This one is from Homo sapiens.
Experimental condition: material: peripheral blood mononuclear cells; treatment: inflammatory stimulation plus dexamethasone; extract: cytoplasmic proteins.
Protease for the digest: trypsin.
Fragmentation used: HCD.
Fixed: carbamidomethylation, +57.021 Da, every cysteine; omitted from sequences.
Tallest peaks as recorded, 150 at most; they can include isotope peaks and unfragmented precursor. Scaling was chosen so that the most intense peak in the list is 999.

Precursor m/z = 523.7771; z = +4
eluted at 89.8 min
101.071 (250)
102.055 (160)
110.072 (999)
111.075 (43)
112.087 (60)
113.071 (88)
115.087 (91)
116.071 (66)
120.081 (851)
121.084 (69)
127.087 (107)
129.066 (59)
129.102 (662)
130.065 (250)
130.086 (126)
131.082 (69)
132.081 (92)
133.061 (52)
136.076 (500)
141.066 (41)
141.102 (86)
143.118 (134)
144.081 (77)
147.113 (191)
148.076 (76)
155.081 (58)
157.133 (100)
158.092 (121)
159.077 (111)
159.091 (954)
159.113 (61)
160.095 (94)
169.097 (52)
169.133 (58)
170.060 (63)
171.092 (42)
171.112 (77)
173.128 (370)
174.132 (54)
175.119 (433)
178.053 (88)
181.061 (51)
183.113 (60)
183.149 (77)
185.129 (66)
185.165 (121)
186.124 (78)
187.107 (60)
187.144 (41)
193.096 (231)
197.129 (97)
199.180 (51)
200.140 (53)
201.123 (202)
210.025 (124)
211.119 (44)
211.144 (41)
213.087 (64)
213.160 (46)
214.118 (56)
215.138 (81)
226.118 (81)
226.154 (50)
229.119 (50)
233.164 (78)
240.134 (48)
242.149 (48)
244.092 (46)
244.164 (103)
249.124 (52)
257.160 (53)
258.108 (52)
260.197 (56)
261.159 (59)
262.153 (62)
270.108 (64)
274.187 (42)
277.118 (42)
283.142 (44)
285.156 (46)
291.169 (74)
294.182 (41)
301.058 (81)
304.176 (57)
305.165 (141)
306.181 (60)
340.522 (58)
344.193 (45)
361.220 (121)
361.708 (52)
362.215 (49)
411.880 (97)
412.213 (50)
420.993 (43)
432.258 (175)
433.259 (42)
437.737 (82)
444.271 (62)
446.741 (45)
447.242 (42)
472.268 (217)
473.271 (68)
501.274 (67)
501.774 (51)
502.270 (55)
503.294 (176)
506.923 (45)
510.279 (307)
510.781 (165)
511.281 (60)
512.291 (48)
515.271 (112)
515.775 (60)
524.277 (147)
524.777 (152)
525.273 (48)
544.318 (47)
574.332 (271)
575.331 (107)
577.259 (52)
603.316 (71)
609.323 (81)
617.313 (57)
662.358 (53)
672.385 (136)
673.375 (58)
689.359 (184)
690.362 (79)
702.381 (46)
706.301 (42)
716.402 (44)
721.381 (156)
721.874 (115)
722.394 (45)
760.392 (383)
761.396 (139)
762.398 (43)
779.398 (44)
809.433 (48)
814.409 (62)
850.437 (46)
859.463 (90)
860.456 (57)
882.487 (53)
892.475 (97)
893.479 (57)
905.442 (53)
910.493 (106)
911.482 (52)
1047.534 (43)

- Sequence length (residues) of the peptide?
  19 residues in total.

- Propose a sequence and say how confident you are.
  RFPAHLSTHWVADAAASVR, confident

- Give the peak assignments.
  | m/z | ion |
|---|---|
| 110.072 | Imm-H |
| 159.091 | Imm-W |
| 120.081 | Imm-F |
| 175.119 | y1 |
| 760.392 | y8 |
| 173.128 | internal LS-CO |
| 574.332 | y6 |
| 472.268 | b4 |
| 201.123 | internal LS |
| 689.359 | y7 |
| 503.294 | y5 |
| 432.258 | y4 |
| 305.165 | b5^2 |
| 761.396 | y8 iso1 |
| 143.118 | internal VA-CO |
| 361.220 | y3 |
| 158.092 | y1-NH3 |
| 515.271 | b9-H2O^2 |
| 159.077 | internal AS |
| 575.331 | y6 iso1 |
| 910.493 | b8 |
| 892.475 | b8-H2O |
| 411.880 | b10^3 |
| 160.095 | Imm-W iso1 |
| 859.463 | y9 |
| 141.102 | internal PA-CO |
| 609.323 | b5 |
| 690.362 | y7 iso1 |
| 144.081 | b2-NH3^2 |
| 171.112 | internal VA |
| 131.082 | internal AS-CO |
| 121.084 | Imm-F iso1 |
| 473.271 | b4 iso1 |
| 444.271 | a4 |
| 159.113 | internal SV-CO |
| 187.107 | internal SV |
| 515.775 | b9-H2O^2 iso1 |
| 183.113 | internal LS-H2O |
| 112.087 | Imm-R-NH3 |
| 893.479 | b8-H2O iso1 |
| 304.176 | b2 |
| 617.313 | b10^2 |
| 214.118 | internal AAA |
| 174.132 | internal LS-CO iso1 |
| 257.160 | y2-NH3 |
| 169.097 | internal PA |
| 361.708 | b6^2 |
| 258.108 | internal ADA |
| 412.213 | b10^3 iso1 |
| 809.433 | b7 |
| 702.381 | b12^2 |
| 506.923 | b13^3 |
| 446.741 | b8-H2O^2 |
| 344.193 | y3-NH3 |
| 111.075 | Imm-H iso1 |
| 762.398 | y8 iso2 |
| 1047.534 | b9 |
| 447.242 | b8-H2O^2 iso1 |
| 433.259 | y4 iso1 |
| 274.187 | y2 |
| 141.066 | internal AS-H2O |

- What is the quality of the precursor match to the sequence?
  Calculation gives m/z 523.7763, hence an error of +1.5 ppm.

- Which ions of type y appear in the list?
  y1, y2, y3, y4, y5, y6, y7, y8 and y9.

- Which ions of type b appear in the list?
  b2, b4, b5, b6, b7, b8, b9, b10, b12 and b13.

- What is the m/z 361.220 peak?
  What appears at m/z 361.220 is y3, namely the last 3 residues (SVR), charge 1+.